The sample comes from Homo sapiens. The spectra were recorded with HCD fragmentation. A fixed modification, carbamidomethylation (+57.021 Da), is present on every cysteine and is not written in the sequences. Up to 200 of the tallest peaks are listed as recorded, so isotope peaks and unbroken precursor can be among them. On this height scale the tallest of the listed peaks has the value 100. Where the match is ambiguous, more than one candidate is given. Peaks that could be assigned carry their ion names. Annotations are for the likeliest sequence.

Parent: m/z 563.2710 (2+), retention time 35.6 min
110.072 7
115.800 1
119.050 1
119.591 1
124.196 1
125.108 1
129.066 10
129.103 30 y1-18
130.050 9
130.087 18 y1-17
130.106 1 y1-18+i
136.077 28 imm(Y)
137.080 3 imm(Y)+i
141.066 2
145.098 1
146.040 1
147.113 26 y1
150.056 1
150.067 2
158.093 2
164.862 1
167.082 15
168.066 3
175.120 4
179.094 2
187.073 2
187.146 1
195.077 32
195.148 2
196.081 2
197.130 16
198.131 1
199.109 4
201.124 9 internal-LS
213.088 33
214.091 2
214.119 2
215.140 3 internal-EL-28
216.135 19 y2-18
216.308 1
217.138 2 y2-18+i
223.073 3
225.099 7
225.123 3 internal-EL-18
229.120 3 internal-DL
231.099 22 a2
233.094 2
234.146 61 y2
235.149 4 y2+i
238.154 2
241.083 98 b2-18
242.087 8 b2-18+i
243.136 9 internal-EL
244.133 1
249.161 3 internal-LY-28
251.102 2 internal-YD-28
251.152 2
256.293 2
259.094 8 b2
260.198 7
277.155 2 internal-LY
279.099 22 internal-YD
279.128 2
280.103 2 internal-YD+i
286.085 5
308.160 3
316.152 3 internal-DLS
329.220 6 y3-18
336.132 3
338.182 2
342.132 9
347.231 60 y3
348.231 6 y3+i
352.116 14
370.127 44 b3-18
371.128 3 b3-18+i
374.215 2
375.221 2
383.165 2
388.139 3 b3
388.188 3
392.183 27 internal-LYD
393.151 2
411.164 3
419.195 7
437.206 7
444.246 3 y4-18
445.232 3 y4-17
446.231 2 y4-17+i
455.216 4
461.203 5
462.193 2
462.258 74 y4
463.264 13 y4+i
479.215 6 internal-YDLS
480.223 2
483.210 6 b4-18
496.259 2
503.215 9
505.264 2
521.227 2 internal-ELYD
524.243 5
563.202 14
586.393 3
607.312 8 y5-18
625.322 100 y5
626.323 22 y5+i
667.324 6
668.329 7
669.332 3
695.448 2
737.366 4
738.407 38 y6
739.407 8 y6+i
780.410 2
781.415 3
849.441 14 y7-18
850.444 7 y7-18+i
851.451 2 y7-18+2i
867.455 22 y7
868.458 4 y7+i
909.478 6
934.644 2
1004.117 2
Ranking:
* EEELYDLSK: 99%
Modifications: none | Monoisotopic mass: 1124.5237 Da | Mass error: +3.3 ppm | Matched intensity: 72% | Bonds covered: 7 of 8 | Neutral mass: 1124.527 Da | Order not fixed by the main ion series: none